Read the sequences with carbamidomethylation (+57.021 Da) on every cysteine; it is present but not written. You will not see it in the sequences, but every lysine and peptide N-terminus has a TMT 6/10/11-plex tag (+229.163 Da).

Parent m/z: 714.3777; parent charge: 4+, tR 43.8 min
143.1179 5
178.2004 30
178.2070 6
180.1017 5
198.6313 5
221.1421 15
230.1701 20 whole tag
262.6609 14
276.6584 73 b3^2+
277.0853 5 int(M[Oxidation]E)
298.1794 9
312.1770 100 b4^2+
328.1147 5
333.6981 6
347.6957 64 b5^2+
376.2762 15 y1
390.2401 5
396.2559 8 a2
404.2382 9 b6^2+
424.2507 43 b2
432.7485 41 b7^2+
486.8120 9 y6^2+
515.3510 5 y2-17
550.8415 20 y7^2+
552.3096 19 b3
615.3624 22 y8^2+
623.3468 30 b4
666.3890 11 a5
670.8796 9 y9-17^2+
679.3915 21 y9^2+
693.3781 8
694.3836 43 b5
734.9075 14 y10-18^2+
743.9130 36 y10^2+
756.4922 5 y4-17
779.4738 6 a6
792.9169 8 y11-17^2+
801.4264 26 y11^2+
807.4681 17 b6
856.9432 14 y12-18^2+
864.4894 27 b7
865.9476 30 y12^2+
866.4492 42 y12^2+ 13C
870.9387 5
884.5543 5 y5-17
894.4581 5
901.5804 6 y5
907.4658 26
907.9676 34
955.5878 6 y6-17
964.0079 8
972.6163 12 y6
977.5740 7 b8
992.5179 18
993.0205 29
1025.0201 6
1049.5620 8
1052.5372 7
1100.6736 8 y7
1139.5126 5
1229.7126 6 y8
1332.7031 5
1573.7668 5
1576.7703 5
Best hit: GHQAALGLM[Oxidation]EDEQEQAQQLRK
Conf.: 0.99
Elemental formula: C114[13C]8H202N34[15N]2O40S | Monoisotopic mass: 2853.4809 Da | Source protein: Secernin-2 (Scrn2, Q8VCA8) | Location: 361-381 | Protein's organism: Mus musculus | Observed mass: 2853.482 Da | Order not fixed by the main ion series: G1-H2, Q17-R20

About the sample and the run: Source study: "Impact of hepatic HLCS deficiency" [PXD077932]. Sample source (organism): Mus musculus. The sample: run type: fraction series; material: liver; genotype: Hlcs floxed; time: 24 h fasted; tmt mix: eGFP-injected control and iCre-injected Hlcs liver knockout; fraction: 16. Proteins were digested with trypsin. Instrument used: Orbitrap Fusion Lumos. Fragmentation used: HCD.